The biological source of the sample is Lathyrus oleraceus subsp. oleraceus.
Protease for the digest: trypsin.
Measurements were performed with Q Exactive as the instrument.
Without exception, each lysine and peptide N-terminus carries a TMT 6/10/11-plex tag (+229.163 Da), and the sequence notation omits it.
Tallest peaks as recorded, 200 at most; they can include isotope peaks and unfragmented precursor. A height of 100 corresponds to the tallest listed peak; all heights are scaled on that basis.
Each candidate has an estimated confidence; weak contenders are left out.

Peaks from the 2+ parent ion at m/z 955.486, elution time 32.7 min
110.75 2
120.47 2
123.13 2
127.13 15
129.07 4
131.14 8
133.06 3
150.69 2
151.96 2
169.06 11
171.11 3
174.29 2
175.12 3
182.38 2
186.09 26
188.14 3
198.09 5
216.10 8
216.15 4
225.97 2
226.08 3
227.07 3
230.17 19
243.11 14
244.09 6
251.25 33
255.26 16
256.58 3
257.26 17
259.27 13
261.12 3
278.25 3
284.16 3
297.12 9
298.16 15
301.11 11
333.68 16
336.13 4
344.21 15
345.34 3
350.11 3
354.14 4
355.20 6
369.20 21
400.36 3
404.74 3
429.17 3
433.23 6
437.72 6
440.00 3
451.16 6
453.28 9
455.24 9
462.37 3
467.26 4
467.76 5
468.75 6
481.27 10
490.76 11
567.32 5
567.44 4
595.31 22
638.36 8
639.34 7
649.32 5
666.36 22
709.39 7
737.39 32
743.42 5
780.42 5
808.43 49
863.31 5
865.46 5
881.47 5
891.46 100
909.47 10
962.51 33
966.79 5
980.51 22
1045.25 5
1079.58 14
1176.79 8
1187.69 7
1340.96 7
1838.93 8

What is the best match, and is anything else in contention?
NHNAAATAVNTLGQGQN
Confidence: 99%

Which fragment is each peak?
reporter ion	127.13
reporter ion	131.14
y1	133.06
int. AV	171.11
int. NA	186.09
int. NT-H2O	198.09
int. NT	216.10
cleaved tag	230.17
y2-H2O	243.11
y2-NH3	244.09
y2	261.12
y3-NH3	301.11
b1	344.21
y4-NH3	429.17
a2	453.28
b2	481.27
b8^2+	490.76
a3	567.32
b3	595.31
a4	638.36
b4-NH3	649.32
b4	666.36
a5	709.39
b5	737.39
b6	808.43
b7-H2O	891.46
b7	909.47
b8-H2O	962.51
b8	980.51
b9	1079.58